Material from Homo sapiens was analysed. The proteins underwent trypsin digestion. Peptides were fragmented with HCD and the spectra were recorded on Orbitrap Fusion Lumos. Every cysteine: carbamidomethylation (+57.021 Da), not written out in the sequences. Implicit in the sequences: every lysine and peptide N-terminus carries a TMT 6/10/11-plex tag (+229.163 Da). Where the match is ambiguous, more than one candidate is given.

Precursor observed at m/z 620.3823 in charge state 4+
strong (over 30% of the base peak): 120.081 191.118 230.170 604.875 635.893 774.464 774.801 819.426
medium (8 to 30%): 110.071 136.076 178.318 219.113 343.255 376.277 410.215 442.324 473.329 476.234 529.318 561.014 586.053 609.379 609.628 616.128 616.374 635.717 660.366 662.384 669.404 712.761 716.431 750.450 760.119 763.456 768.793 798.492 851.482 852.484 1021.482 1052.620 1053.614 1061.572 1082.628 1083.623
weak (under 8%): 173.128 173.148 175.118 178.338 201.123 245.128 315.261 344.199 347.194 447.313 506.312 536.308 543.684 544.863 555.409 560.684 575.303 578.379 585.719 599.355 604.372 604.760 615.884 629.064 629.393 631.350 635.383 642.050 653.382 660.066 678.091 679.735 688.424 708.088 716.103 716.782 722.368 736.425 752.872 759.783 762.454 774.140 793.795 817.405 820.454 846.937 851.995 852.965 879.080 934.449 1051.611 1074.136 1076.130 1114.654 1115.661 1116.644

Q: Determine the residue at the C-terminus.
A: Residue: lysine (K).

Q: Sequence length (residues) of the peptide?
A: The peptide has 13 residues.

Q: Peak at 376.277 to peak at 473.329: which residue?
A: Taking the difference yields 97.052, in agreement with proline (P), residue mass 97.053.

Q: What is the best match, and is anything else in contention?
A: LVIQDKN[+0.9840]KYNTPK
How sure: confident, 99%

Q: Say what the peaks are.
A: 376.277: y1, 473.329: y2, 688.424: y4, 851.482: y5, 604.875: y6^2, 662.384: y7^2, 561.014: y8^3, 599.355: y9^3, 642.050: y10^3, 679.735: y11^3, 712.761: y12^3, 343.255: b1, 442.324: b2, 555.409: b3, 798.492: b5, 578.379: b6^2, 635.893: b7^2, 635.717: b10^3, 669.404: b11^3, 653.382: y7-H2O^2, 315.261: a1, 615.884: precursor-H2O^4, 616.128: precursor-NH3^4, 136.076: Imm-Y, 230.170: intact tag, 616.374: precursor-NH3^4 13C

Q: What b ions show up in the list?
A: b1, b2, b3, b5, b6, b7, b10 and b11.

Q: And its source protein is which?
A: Large ribosomal subunit protein uL18 (RPL5, P46777), residues 36 to 48.

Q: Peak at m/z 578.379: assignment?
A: The ion b6^2 gives the peak at m/z 578.379; it corresponds to the first 6 residues (LVIQDK), charge 2+.

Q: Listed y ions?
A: y1, y2, y4, y5, y6, y7, y8, y9, y10, y11 and y12.